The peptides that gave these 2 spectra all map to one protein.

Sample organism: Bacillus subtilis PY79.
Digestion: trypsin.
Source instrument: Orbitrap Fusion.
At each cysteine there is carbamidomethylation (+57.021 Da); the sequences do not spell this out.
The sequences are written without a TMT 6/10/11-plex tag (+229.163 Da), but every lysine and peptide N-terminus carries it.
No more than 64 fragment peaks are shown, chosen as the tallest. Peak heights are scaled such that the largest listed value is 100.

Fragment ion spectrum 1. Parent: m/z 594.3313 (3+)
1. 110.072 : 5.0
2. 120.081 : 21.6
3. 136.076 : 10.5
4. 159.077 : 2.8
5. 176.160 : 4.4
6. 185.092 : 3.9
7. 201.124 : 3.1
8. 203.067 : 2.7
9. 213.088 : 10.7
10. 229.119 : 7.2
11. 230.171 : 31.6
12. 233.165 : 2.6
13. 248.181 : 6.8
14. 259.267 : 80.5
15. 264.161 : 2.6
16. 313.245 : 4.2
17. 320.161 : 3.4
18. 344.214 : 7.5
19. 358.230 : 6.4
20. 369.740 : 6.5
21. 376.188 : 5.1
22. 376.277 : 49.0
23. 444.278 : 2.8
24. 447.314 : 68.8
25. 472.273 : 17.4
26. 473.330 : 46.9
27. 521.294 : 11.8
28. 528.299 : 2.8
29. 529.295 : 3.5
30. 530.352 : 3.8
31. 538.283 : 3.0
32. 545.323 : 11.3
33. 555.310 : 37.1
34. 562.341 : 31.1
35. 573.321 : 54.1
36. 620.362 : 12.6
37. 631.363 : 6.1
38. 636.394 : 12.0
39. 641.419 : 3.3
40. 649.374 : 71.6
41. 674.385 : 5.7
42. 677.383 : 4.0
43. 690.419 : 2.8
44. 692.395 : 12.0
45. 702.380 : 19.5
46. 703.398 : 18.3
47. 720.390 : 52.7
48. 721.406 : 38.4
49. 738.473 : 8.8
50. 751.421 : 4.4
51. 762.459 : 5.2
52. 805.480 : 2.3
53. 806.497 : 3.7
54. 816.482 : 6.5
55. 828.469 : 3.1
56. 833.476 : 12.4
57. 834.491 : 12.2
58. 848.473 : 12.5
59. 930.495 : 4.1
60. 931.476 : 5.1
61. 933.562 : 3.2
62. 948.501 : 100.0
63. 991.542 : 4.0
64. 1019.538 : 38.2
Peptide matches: {"NQTFLDAISN[Deamidated]AK": "99%"}
Interpreted peaks: 120.081 F immonium, 201.124 internal-IS, 203.067 internal-SN[Deamidated], 229.119 internal-LD, 230.171 tag ion, 344.214 b1, 376.188 internal-FLD, 376.277 y1, 444.278 a2, 447.314 y2, 472.273 b2, 545.323 a3, 555.310 b3-H2O, 562.341 y3, 573.321 b3, 631.363 y4-H2O, 649.374 y4, 692.395 a4, 702.380 b4-H2O, 720.390 b4, 762.459 y5, 805.480 a5, 833.476 b5, 930.495 b6-H2O, 931.476 b6-NH3, 948.501 b6, 991.542 a7, 1019.538 b7

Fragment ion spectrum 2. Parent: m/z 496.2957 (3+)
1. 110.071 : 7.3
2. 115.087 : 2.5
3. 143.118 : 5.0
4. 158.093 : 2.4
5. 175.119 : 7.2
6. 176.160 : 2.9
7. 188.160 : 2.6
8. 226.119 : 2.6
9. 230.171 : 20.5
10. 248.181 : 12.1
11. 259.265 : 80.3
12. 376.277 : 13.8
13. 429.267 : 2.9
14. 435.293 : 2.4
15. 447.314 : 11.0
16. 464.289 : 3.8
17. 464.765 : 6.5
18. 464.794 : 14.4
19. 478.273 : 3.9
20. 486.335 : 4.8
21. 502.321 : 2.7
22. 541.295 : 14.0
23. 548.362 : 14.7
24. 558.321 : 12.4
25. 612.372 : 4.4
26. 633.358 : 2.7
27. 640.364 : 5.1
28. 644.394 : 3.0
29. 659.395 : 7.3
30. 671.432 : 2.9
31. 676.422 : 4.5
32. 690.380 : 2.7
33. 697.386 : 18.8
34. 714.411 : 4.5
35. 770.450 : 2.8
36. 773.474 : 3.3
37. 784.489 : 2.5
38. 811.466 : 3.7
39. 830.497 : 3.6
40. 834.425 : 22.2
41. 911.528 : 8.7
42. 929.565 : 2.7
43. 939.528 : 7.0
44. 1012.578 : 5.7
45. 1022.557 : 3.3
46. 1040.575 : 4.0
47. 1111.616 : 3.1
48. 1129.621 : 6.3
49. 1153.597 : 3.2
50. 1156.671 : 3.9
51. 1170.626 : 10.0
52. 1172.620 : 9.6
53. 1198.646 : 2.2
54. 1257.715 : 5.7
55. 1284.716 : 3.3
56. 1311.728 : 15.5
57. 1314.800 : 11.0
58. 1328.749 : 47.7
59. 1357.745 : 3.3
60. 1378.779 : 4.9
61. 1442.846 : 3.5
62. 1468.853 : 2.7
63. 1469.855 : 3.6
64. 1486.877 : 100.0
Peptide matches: {"GRDVGPQTAK": "99%"}
Interpreted peaks: 230.171 tag ion, 376.277 y1, 447.314 y2, 541.295 b3-NH3, 548.362 y3, 558.321 b3, 640.364 b4-NH3, 659.395 y4-NH3, 676.422 y4, 697.386 b5-NH3, 714.411 b5, 773.474 y5, 811.466 b6, 830.497 y6, 911.528 a7, 929.565 y7, 939.528 b7, 1012.578 a8, 1022.557 b8-H2O, 1040.575 b8, 1111.616 b9, 1486.877 p

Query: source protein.
2,3-bisphosphoglycerate-independent phosphoglycerate mutase (gpmI, P39773).

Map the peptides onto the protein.
NQTFLDAISNAK (94-105), GRDVGPQTAK (152-161).

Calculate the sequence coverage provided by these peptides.
Of 511 residues, they cover 22 (4%).